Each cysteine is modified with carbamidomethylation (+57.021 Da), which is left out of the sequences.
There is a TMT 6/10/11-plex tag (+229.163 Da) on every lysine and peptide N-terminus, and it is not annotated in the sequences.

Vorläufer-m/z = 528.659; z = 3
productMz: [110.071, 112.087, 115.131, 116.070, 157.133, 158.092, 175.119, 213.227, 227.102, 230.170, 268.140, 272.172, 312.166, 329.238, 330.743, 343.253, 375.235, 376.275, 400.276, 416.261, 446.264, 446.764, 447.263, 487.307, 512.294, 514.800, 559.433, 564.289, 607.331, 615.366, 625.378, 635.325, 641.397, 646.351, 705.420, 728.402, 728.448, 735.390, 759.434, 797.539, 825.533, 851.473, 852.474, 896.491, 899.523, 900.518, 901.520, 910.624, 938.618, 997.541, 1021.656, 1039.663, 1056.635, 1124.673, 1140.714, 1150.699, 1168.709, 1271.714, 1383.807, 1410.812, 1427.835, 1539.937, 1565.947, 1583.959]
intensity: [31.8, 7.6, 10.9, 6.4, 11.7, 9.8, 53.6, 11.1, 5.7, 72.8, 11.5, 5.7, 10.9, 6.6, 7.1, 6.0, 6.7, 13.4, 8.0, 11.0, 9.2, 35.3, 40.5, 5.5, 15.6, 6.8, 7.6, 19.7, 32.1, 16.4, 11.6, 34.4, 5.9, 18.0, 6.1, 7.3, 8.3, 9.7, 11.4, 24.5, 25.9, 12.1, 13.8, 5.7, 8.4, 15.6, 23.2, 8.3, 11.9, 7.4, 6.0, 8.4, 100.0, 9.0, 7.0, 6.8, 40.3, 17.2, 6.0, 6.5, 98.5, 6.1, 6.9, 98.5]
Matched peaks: y1 +R at 175.12; y3 +LQ at 416.26; y5 +TE at 646.35; y6 +L at 759.43; y7 +H at 896.49; y8 +T at 997.54; b3 +KTH at 825.53; b4 +L at 938.62; b5 +T at 1039.66; b6 +E at 1168.71; b7++ +L at 641.40; y1-NH3 at 158.09; b5-H2O at 1021.66; b6-H2O at 1150.70; a1 at 559.43; a3 at 797.54; a4 at 910.62; a6 at 1140.71; parent at 1583.96; imm H at 110.07; imm R-NH3 at 112.09; cleaved tag at 230.17
Best candidate: KTHLTELQR - 99%
PTMs: only the fixed ones; Cleavages seen: 8 of 8; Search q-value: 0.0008; From protein: 2-oxoglutarate dehydrogenase complex component E1 (OGDH, Q02218); Species: Homo sapiens; Precursor neutral mass: 1582.955 Da; Order not fixed by the main ion series: none

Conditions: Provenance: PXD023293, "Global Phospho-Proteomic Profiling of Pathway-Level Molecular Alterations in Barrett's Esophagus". Sample from Homo sapiens. The peptides result from digestion with trypsin. Instrument | Q Exactive HF-X. The peak lists were processed by MaxQuant, which moves fragments of known charge to their 1+ m/z.